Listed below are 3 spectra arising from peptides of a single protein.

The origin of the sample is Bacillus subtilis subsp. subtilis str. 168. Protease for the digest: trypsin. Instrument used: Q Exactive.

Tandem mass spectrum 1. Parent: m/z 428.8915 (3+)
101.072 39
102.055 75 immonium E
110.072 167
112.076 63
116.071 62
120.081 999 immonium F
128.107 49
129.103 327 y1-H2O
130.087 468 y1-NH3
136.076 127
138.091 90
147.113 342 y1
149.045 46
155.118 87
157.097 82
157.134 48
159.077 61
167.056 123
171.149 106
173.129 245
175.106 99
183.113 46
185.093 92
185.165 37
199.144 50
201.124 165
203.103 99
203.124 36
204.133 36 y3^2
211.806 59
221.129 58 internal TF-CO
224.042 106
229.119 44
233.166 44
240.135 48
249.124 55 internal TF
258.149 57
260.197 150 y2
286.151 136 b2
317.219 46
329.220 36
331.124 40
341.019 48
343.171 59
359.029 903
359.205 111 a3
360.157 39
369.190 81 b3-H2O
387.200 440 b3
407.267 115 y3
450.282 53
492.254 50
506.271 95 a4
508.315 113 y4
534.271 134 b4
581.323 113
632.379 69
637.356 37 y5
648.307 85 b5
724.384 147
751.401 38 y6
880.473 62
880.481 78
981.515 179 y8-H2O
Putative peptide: RETFNETFLK [0.99]

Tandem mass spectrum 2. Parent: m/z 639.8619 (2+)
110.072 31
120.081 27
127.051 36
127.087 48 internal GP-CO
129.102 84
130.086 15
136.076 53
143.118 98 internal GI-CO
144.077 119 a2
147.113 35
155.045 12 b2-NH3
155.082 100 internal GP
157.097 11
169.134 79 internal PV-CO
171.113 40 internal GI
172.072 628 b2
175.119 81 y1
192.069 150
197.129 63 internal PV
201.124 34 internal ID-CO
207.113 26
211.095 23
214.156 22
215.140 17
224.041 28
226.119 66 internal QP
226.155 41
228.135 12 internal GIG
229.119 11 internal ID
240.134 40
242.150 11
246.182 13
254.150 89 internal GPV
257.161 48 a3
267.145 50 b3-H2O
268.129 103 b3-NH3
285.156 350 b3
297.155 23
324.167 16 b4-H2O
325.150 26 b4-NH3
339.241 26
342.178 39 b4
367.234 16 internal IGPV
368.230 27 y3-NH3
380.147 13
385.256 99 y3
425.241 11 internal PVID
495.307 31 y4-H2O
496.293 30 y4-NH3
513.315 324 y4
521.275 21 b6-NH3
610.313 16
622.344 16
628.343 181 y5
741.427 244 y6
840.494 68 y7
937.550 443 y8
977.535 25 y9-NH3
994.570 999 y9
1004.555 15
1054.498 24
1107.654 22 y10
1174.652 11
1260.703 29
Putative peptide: NGIGPVIDQPIR [0.99]

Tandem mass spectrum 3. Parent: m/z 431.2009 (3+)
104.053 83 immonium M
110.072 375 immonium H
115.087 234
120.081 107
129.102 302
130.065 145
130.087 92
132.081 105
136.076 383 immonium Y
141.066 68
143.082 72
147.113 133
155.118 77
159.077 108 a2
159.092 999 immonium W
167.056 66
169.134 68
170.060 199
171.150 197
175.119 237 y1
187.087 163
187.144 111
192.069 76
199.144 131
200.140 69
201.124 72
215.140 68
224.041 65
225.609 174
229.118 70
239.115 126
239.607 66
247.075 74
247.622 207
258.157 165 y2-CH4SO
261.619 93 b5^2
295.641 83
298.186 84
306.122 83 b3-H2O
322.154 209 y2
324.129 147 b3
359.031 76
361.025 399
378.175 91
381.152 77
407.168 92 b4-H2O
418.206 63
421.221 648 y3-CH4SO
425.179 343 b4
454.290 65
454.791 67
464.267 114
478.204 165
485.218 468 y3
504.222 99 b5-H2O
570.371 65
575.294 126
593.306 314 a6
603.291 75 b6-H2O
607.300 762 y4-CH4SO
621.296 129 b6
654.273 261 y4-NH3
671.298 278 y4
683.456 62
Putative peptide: ADHTPVWYM[Oxidation]R [0.99]

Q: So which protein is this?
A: Uroporphyrinogen decarboxylase (hemE, P32395).

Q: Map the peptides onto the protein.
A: RETFNETFLK (4-13), ADHTPVWYMR (20-29), NGIGPVIDQPIR (94-105).

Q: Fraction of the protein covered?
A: They account for 32 of the protein's 353 residues (9%).